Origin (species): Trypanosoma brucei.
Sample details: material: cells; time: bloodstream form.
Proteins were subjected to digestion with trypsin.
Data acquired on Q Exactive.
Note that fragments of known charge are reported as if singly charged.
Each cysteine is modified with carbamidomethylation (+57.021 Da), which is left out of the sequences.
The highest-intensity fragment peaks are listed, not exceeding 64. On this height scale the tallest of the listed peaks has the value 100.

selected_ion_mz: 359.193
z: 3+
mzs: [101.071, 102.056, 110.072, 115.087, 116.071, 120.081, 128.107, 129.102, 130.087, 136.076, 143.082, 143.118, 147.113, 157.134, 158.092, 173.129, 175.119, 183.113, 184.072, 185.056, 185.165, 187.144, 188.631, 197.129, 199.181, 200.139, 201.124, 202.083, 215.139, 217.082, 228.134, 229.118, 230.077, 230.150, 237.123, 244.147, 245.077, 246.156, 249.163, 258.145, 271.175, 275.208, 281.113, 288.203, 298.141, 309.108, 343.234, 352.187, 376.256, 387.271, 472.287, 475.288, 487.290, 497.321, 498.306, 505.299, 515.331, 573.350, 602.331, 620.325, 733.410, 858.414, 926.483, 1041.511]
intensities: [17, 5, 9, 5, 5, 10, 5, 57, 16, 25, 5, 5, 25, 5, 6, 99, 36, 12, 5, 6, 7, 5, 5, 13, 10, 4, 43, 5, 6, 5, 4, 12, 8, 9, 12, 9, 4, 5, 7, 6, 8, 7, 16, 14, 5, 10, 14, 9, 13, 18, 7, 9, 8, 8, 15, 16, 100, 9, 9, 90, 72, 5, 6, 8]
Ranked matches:
* NDILDETKK [very high, 99%]
PTMs: none | Formula: C45H78N12O18 | Theoretical neutral mass: 1074.5557 Da | Bond coverage: 7 of 8 | From protein: Cilia- and flagella-associated protein 36 (Tb10.70.1130, Q38B23) | Location: 425-433 | Taxon: Trypanosoma brucei | Precursor neutral mass: 1074.557 Da | Residues whose order the peaks leave open: N1-D2
Peak labels: {"102.056": "imm E", "129.102": "y_1-H2O", "130.087": "y_1-NH3", "147.113": "y_1", "188.631": "y_3++", "202.083": "a_2", "230.077": "b_2", "244.147": "y_4-H2O++", "275.208": "y_2", "376.256": "y_3", "487.290": "y_4-H2O", "505.299": "y_4", "620.325": "y_5", "733.410": "y_6"}